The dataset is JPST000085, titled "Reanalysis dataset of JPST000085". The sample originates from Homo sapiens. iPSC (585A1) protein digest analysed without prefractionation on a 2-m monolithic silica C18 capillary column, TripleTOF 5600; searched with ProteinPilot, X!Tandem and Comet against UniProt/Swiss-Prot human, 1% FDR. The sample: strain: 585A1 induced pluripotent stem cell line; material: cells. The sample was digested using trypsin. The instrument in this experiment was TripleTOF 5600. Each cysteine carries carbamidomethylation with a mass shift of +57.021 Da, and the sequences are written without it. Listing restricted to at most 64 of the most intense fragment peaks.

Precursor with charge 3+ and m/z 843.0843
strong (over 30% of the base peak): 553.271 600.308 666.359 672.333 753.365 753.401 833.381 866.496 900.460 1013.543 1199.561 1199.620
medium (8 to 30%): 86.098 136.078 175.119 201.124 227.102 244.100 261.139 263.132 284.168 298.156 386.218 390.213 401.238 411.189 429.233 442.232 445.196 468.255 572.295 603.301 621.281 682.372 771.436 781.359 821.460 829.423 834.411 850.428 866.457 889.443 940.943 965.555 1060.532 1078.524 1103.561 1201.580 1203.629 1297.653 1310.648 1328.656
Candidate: TDLVQDVEISVEPSDAFMFSGLK (prob. 90%)
Calculated mass: 2526.2200 Da; Matched intensity: 26%; Cleavages seen: 7 of 22; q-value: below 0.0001; Protein match: Trafficking protein particle complex subunit 11 (TRAPPC11, Q7Z392); Residues: 1040-1062; Species: Homo sapiens; Observed mass: 2526.231 Da
Annotated peaks: 86.098 = imm. L/I, 401.238 = a4+, 429.233 = b4+, 442.232 = y8-NH3++, 672.333 = b6+, 682.372 = y6+, 753.365 = b7-H2O+, 829.423 = y7+, 900.460 = y8+, 1199.561 = y11+, 1199.620 = b11+, 1310.648 = b12-H2O+, 1328.656 = b12+